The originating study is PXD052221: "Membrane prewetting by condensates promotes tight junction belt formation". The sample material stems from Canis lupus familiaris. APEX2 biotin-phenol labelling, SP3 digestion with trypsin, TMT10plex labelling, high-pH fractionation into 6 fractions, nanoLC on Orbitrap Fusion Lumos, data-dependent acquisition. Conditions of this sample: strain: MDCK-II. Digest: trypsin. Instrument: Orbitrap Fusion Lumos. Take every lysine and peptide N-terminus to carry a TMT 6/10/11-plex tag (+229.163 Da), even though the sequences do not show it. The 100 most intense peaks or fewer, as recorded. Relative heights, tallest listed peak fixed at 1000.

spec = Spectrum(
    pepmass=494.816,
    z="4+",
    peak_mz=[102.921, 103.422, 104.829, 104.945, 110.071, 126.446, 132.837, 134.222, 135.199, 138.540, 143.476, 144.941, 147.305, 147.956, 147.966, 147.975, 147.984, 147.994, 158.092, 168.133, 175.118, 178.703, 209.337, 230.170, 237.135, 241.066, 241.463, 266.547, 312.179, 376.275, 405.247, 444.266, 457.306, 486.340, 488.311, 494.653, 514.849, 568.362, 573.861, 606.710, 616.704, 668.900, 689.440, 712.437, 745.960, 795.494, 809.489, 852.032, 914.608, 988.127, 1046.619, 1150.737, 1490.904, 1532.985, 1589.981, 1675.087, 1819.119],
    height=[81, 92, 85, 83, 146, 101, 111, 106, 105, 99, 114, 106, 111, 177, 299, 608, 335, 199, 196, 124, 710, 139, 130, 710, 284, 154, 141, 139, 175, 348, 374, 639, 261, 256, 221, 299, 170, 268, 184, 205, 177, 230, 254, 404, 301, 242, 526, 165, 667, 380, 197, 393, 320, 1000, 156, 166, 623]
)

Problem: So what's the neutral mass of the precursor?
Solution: The expression (m/z − 1.00728) × 4 evaluates to 1975.235 Da.

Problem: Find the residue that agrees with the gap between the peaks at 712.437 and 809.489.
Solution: Peak-to-peak difference 97.052; matches proline (P), residue mass 97.053.

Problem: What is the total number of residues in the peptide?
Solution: A total of 13 residues.

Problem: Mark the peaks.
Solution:
y1 175.118
y4 486.340
y6 712.437
y7 809.489
y7²⁺ 405.247
y11 1532.985
b2 444.266
b4 914.608
b9 1490.904
b9²⁺ 745.960
b10 1589.981
b10²⁺ 795.494
b11²⁺ 852.032
b11³⁺ 568.362
y1-NH3 158.092
b6-NH3 1150.737
cleaved tag 230.170

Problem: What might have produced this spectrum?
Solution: {"VDLKPRPPEVLVR": "99%"}

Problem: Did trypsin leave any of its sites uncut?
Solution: Missed cleavages: none.

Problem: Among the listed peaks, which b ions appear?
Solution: b2, b4, b9, b10 and b11.